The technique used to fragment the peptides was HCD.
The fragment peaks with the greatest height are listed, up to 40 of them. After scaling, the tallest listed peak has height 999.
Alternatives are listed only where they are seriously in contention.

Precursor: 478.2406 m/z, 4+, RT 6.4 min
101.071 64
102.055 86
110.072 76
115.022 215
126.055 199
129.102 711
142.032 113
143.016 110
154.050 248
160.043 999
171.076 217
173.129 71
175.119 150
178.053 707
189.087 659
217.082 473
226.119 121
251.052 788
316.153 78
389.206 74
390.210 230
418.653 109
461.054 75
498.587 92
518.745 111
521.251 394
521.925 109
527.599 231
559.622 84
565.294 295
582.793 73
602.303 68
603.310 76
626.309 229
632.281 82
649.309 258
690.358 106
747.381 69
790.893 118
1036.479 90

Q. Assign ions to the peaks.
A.
| m/z | ion |
|---|---|
| 189.087 | a2 |
| 217.082 | b2 |
| 521.251 | y4 |
| 565.294 | y15(3+) |
| 649.309 | y5 |
| 527.599 | y14(3+) |
| 390.210 | y3 |
| 626.309 | y11(2+) |
| 175.119 | y1 |
| 790.893 | y14(2+) |
| 518.745 | y9(2+) |
| 690.358 | y12(2+) |
| 498.587 | y13(3+) |
| 1036.479 | y9 |
| 102.055 | Imm-E |
| 632.281 | y5-NH3 |
| 316.153 | y5-H2O(2+) |
| 389.206 | y6(2+) |
| 582.793 | y10(2+) |
| 747.381 | y13(2+) |
| 101.071 | Imm-Q |

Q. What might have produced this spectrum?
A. SELSNKSKSGDKQMSQR
Match probability: 99%